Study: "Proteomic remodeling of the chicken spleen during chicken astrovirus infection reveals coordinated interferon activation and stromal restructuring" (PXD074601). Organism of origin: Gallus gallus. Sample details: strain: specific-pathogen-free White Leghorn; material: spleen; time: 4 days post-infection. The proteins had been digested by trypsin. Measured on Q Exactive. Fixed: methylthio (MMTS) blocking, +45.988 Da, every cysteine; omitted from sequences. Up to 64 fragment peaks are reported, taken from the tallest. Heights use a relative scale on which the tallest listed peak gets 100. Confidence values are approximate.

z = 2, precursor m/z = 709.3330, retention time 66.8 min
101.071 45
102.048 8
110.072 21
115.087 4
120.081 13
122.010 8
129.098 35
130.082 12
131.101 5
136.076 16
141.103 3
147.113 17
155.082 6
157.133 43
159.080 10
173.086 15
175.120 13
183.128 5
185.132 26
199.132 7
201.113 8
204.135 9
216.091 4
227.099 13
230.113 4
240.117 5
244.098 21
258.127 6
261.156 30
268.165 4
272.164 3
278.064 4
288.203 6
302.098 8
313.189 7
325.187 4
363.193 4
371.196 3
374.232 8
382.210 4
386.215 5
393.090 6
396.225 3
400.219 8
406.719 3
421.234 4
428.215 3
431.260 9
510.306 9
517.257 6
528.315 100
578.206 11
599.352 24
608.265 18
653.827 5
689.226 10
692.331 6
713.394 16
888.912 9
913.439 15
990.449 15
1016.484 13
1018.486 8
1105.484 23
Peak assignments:
147.113,y1
204.135,y2
261.156,y3
431.260,y5
528.315,y6
599.352,y7
713.394,y8
421.234,y9++
990.449,y10
1105.484,y11
185.132,b2
313.189,b3
428.215,b4
608.265,y12-H2O++
157.133,a2
400.219,a4
155.082,internal-PG
268.165,internal-PGL
278.064,internal-CQ
325.187,internal-PGLG
382.210,internal-PGLGG
393.090,internal-QDC
101.071,imm Q
Proposed sequence: ALQDCQNAPGLGGK
Assignment confidence: confident, 99%
PTMs: only the fixed ones | Formula: C57H96N18O20S2 | Theoretical neutral mass: 1416.6490 Da | Measured neutral mass: 1416.651 Da | Order not fixed by the main ion series: A1-L2, G10-L11